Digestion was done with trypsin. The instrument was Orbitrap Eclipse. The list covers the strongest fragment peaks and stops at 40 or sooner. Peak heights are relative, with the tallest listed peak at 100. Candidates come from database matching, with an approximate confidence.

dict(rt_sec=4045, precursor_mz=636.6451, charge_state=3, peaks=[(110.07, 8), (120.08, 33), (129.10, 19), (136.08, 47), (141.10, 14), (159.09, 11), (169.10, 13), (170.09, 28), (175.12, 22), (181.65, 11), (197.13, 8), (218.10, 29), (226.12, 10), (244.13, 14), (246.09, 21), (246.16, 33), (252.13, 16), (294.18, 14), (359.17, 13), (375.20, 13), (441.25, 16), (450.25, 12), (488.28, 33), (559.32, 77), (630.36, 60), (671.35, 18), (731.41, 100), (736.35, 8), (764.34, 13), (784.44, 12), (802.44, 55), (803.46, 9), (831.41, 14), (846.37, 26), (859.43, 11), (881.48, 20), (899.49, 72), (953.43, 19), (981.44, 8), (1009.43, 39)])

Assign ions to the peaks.
y_1 at 175.12 | y_2 at 246.16 | y_3 at 375.20 | y_4 at 488.28 | y_5 at 559.32 | y_6 at 630.36 | y_7 at 731.41 | y_8 at 802.44 | y_9 at 899.49 | y_9(2+) at 450.25 | b_2 at 246.09 | b_3 at 359.17 | b_7 at 846.37 | b_8 at 1009.43 | y_8-H2O at 784.44 | y_9-H2O at 881.48 | y_9-H2O(2+) at 441.25 | a_2 at 218.10 | a_8 at 981.44 | int. PA-CO at 141.10 | int. PA at 169.10 | int. DK at 244.13 | Imm-Y at 136.08

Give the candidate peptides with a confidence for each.
NMIDKDEYPATAAIEAR (prob. 99%)

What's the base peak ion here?
The ion y_7 gives the peak at m/z 731.41; it corresponds to the last 7 residues (TAAIEAR), charge 1+.

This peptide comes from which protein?
Glutamate decarboxylase (gadB, I6YG46), residues 82 to 98.

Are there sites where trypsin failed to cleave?
Missed cleavages: 1; C-terminal to K5.

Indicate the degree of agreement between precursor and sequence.
The error is +2.1 ppm, given a calculated m/z of 636.6438.